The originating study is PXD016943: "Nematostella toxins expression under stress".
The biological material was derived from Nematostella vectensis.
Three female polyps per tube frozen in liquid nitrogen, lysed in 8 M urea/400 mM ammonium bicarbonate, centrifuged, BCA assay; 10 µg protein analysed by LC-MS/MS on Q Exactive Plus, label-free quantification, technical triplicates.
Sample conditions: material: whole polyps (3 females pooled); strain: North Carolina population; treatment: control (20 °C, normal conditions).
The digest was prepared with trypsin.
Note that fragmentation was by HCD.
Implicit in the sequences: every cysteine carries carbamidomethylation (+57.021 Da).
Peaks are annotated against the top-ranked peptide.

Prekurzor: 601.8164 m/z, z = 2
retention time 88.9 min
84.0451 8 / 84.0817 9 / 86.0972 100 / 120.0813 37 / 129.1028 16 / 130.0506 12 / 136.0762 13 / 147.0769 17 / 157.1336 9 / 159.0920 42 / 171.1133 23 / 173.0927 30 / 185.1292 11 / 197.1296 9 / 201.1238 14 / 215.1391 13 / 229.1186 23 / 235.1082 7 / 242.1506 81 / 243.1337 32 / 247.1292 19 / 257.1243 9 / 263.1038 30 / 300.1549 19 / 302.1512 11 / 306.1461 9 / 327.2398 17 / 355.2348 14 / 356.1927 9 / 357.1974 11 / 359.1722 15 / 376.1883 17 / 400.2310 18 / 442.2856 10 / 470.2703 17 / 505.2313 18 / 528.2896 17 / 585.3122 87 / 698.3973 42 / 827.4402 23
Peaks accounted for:
- y4, 400.2310
- y6 +GA, 528.2896
- y7 +G, 585.3122
- y8 +I, 698.3973
- y9 +E, 827.4402
- b2 +FD, 263.1038
- b3 +I, 376.1883
- b4 +E, 505.2313
- a2, 235.1082
- int IG, 171.1133
- int DI-CO, 201.1238
- int IE-CO, 215.1391
- int DI, 229.1186
- int IE, 243.1337
- int EIG, 300.1549
- immonium E-H2O, 84.0451
- immonium L/I, 86.0972
- immonium F, 120.0813
Likeliest peptide: FDIEIGGAPAGR
Confidence in the match: secure, 99%
Other contenders: -
Explained intensity: 57%; Cleavages seen: 6 of 11; Source protein: Peptidyl-prolyl cis-trans isomerase (NEMVEDRAFT_v1g237586, A7SXN2); Protein positions: 7-18; Neutral mass: 1201.618 Da; Specificity: one end was not made by the enzyme